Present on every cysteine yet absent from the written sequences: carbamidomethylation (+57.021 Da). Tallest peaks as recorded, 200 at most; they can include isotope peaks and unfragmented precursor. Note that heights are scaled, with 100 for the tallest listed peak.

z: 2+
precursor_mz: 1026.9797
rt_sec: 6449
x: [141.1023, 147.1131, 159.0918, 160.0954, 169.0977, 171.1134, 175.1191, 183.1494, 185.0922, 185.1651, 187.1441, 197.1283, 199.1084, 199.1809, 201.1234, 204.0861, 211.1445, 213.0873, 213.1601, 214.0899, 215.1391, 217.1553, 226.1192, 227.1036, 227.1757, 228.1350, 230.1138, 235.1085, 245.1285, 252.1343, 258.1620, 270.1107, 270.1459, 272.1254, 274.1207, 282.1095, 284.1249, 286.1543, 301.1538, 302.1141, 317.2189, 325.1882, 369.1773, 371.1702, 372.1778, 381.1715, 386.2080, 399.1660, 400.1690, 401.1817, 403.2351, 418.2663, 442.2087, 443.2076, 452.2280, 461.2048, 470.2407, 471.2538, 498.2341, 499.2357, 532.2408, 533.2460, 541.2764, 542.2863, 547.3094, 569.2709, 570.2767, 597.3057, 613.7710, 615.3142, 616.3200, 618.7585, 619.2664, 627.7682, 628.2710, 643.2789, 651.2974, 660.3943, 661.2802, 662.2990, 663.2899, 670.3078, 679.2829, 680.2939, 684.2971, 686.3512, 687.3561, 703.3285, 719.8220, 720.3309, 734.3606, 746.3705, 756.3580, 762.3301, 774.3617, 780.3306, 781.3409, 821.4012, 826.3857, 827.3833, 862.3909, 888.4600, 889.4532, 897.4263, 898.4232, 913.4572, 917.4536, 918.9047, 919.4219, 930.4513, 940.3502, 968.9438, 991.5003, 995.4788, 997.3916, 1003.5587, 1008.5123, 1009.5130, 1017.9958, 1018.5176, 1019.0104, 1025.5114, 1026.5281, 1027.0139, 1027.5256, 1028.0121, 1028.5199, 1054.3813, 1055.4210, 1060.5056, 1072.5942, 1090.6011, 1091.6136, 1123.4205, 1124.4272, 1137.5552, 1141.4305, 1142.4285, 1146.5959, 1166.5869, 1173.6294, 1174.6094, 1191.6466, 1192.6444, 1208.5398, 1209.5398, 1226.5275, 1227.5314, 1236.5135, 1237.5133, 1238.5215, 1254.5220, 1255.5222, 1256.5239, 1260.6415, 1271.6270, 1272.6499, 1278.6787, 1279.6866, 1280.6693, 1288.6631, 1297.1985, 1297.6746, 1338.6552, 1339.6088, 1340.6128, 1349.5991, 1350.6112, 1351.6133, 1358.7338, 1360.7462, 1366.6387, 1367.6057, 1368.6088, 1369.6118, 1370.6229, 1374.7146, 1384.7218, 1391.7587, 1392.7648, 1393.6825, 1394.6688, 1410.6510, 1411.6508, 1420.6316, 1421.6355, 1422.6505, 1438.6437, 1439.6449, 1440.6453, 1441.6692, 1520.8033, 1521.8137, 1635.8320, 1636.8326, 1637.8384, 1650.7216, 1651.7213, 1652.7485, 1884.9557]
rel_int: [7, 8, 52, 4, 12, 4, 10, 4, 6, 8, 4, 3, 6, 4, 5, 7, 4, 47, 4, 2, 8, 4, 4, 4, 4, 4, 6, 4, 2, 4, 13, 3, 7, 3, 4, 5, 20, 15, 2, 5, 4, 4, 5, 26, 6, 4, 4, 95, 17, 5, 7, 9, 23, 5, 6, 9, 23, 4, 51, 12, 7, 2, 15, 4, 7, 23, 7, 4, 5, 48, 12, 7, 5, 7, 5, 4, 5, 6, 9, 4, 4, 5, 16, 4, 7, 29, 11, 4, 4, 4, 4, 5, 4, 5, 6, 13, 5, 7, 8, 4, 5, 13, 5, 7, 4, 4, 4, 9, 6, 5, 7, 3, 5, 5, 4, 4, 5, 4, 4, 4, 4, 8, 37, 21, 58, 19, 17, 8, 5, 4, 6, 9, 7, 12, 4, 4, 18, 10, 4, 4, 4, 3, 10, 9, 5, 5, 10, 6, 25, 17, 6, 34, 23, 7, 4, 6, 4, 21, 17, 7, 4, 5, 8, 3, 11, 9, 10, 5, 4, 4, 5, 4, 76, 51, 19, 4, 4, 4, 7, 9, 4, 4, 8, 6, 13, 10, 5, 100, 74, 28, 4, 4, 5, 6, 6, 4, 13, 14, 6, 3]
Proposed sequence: SGSFYHTCGGSLIAPDWVV - confident
Backbone bonds with an ion: 9 of 18; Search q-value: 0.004; Precursor neutral mass: 2051.945 Da; Termini: one end was not made by the enzyme; Order taken from the database: S1-H6, C8-G9, G10-S11, P15-D16
Matched peaks: 1438.6437 (b(14)), 399.1660 (internal-PDW), 1367.6057 (b(13)), 1439.6449 (b(14) M+1), 159.0918 (immonium W), 498.2341 (internal-PDWV), 1368.6088 (b(13) M+1), 615.3142 (y(5)), 1254.5220 (b(12)), 686.3512 (y(6)), 1440.6453 (b(14) M+2), 1236.5135 (b(12)-H2O), 1255.5222 (b(12) M+1), 284.1249 (internal-APD), 1369.6118 (b(13) M+2), 1141.4305 (b(11)), 400.1690 (internal-PDW M+1), 1237.5133 (b(12)-H2O M+1), 679.2829 (b(6)), 1651.7213 (b(16) M+1), 780.3306 (b(7)), 1420.6316 (b(14)-H2O), 1650.7216 (b(16)), 1123.4205 (b(11)-H2O), 616.3200 (y(5) M+1), 499.2357 (internal-PDWV M+1), 1339.6088 (a(13)), 687.3561 (y(6) M+1), 1226.5275 (a(12)), 1349.5991 (b(13)-H2O), 1142.4285 (b(11) M+1), 1421.6355 (b(14)-H2O M+1), 918.9047 (b(17)^2), 1340.6128 (a(13) M+1), 1410.6510 (a(14)), 1256.5239 (b(12) M+2), 627.7682 (b(12)^2), 618.7585 (b(12)-H2O^2), 403.2351 (y(3)), 1411.6508 (a(14) M+1), 1227.5314 (a(12) M+1), 1238.5215 (b(12)-H2O M+2), 628.2710 (b(12)^2 M+1), 401.1817 (internal-DWV), 1422.6505 (b(14)-H2O M+2), 781.3409 (b(7) M+1), 1350.6112 (b(13)-H2O M+1), 217.1553 (y(2)), 1124.4272 (b(11)-H2O M+1), 997.3916 (b(9)), 160.0954 (immonium W M+1), 597.3057 (y(5)-H2O), 1351.6133 (b(13)-H2O M+2), 1370.6229 (b(13) M+3), 719.8220 (b(14)^2)

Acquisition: Digested with trypsin.